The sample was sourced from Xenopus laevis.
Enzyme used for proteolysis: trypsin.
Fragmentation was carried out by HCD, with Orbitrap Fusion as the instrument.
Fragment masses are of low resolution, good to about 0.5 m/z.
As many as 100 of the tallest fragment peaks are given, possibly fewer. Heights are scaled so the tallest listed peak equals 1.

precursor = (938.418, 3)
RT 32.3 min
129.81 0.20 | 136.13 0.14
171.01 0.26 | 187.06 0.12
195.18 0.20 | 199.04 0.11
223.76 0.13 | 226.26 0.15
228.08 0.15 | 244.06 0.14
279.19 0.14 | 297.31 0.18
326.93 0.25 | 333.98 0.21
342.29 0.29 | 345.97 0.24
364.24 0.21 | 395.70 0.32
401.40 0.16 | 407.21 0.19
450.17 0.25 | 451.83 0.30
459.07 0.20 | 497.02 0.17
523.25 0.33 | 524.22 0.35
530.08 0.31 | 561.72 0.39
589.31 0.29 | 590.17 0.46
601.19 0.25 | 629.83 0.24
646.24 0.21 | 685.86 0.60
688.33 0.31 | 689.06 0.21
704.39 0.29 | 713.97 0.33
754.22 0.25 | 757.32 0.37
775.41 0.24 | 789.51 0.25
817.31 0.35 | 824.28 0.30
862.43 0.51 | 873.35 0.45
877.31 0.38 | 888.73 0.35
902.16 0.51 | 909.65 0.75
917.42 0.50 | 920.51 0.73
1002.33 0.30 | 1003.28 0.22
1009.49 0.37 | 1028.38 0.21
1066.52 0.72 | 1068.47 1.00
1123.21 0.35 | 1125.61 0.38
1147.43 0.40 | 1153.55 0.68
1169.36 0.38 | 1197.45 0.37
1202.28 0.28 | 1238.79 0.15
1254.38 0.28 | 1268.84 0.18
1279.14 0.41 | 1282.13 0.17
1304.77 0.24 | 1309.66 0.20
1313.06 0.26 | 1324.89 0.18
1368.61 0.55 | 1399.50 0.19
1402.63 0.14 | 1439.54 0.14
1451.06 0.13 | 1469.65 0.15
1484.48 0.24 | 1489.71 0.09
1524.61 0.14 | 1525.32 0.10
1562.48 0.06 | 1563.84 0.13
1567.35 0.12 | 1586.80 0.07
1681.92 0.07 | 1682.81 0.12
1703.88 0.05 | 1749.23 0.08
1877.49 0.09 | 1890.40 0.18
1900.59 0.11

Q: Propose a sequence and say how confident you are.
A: TSADESAFQGHDQANTSGFSSVQSAQR 99%

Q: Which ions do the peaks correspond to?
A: 171.01 = b2-H2O, 589.31 = y5, 688.33 = y6, 775.41 = y7, 862.43 = y8, 1009.49 = y9, 1066.52 = y10, 1153.55 = y11, 1313.06 = y25^2, 1368.61 = y13, 1439.54 = y14, 1682.81 = y16

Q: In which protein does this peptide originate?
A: Uncharacterized protein LOC108714722 isoform X1 (LOC108714722, A0A8J1MZY8), residues 237 to 263; the same sequence is also encoded elsewhere (other genes: 1).